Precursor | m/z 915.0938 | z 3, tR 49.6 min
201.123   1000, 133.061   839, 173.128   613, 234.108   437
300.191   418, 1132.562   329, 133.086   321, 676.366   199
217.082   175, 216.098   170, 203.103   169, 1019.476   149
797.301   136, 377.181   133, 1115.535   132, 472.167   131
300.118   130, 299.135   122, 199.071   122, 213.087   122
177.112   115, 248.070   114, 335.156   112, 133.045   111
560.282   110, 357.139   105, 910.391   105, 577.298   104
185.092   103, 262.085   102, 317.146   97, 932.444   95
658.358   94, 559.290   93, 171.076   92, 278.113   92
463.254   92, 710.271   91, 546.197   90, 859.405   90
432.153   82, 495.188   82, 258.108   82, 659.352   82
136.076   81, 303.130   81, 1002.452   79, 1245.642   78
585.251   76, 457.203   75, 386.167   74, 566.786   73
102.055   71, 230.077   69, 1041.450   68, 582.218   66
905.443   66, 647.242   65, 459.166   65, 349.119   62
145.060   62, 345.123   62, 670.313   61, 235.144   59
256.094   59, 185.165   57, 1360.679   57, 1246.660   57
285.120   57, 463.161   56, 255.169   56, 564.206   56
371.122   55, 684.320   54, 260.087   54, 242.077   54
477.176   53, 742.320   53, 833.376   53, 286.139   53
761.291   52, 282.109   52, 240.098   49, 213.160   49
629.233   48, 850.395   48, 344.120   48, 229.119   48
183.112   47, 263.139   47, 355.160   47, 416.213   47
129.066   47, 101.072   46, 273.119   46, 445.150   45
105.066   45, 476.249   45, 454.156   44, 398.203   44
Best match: TVVYNVNDNILDGSETVISGASC(+57.02)TTN [0.99]
Modified residues: carbamidomethylation on C23
Molecular formula: C113H183N31O46S
Calculated monoisotopic mass: 2742.2654 Da
Mass error: -2.1 ppm
Share of listed intensity explained: 68%
Residues whose order the peaks leave open: T1-V2, N7-D8, G13-V17, G20-A21
Peaks accounted for: int(GA-CO) 101.072, immonium E 102.055, int(GA) 129.066, y1+ 133.061, immonium Y 136.076, int(GS) 145.060, a2+ 173.128, b2-H2O+ 183.112, int(TT-H2O) 185.092, int(VI-CO) 185.165, b2+ 201.123, int(TT) 203.103, int(VI) 213.160, y2-H2O+ 216.098, y2-NH3+ 217.082, int(LD) 229.119, int(ND) 230.077, y2+ 234.108, int(VY-CO) 235.144, int(DGS-H2O) 242.077, int(SC(+57.02)) 248.070, int(DGS) 260.087, int(C(+57.02)T) 262.085, int(VY) 263.139, int(YN) 278.113, int(LDG) 286.139, b3+ 300.191, int(SGAS) 303.130, y3-H2O+ 317.146, y3+ 335.156, int(NDN) 344.120, int(SC(+57.02)T) 349.119, int(VYN) 377.181, int(NDNI) 457.203, b4+ 463.254, int(VVYN) 476.249, y4-H2O+ 477.176, y4+ 495.188, b5-H2O+ 559.290, y5-H2O+ 564.206, b5+ 577.298, y5+ 582.218, b6-H2O+ 658.358, b6+ 676.366, y7+ 710.271, y8+ 797.301, b8+ 905.443, y9+ 910.391, b9-NH3+ 1002.452, b9+ 1019.476, b10-NH3+ 1115.535, b10+ 1132.562, b11+ 1245.642, b12+ 1360.679

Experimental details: Digest: trypsin. Setup: Q Exactive HF, HCD.